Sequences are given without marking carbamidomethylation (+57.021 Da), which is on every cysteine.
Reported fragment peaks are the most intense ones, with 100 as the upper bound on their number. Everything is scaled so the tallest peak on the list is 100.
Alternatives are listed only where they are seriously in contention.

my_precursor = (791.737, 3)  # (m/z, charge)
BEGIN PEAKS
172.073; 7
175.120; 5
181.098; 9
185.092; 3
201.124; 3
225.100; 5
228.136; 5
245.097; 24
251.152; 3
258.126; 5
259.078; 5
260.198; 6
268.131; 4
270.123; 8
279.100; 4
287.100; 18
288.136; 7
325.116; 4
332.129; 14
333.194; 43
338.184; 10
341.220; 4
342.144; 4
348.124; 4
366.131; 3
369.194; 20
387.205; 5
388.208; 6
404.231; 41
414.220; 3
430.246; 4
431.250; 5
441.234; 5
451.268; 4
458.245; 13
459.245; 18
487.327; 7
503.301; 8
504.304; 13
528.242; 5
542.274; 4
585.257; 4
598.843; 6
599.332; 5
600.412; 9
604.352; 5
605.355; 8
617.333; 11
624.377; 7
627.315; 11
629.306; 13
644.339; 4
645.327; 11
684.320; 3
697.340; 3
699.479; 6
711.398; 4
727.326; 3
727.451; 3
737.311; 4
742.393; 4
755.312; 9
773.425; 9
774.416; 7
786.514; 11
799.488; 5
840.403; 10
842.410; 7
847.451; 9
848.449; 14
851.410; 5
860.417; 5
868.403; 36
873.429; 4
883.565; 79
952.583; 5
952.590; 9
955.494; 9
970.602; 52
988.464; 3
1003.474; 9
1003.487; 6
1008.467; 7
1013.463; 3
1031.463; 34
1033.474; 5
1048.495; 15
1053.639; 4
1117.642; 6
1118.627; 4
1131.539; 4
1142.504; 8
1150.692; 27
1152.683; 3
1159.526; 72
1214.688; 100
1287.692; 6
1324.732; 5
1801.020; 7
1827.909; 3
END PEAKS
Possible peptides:
  GNDMISHLYQPM[Oxidation]SPSVLNLIK | firm
PTMs: oxidation on M12 | Backbone bonds with an ion: 14 of 20 | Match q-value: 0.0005 | Stretches of unproven order: G1-N2, M4-H7, N18-L19, I20-K21
Fragment ions:
172.073 b2
185.092 int SP
201.124 int IS
225.100 int SH
228.136 int LN
245.097 int PM[Oxidation]
251.152 int HL
260.198 y2
287.100 b3
332.129 int PM[Oxidation]S
338.184 int ISH
341.220 int LNL
451.268 int ISHL
487.327 y4
542.274 int HLYQ
598.843 y11-H2O++
599.332 y11-NH3++
600.412 y5
624.377 int PSVLNL
699.479 y6
727.326 a7
737.311 b7-H2O
755.312 b7
786.514 y7
840.403 a8
868.403 b8
883.565 y8
952.583 y9-H2O
970.602 y9
1003.474 a9
1013.463 b9-H2O
1031.463 b9
1053.639 y10-CH4SO
1117.642 y10
1142.504 b10-NH3
1150.692 y11-CH4SO
1159.526 b10
1214.688 y11
1324.732 y12-H2O

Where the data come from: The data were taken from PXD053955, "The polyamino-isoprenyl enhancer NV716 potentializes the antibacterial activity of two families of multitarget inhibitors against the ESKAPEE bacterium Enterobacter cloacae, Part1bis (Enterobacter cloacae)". Source species: Enterobacter cloacae. The proteins had been digested by trypsin. The instrument was Q Exactive Plus. Processing: isotope clusters collapsed and converted to charge 1; other peaks left as measured.